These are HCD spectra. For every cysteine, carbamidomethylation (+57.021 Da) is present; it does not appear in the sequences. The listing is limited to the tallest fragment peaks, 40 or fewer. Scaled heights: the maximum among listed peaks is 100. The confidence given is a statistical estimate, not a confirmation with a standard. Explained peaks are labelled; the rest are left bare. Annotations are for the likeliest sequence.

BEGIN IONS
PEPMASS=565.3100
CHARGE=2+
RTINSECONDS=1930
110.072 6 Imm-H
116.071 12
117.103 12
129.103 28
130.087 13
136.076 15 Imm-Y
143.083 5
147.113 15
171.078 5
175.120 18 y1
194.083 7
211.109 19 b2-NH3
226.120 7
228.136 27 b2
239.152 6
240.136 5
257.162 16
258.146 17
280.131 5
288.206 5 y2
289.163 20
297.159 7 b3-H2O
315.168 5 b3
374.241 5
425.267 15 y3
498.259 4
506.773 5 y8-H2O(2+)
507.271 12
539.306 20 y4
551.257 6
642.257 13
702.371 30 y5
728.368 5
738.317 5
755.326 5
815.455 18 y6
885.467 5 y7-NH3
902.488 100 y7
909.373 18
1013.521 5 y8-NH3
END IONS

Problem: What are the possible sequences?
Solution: VQSLYNHLR
Confidence: 0.99

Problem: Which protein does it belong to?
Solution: Smoothelin-like protein 2 (SMTNL2, Q2TAL5), residues 450 to 458 (other genes whose proteins hold it: 1).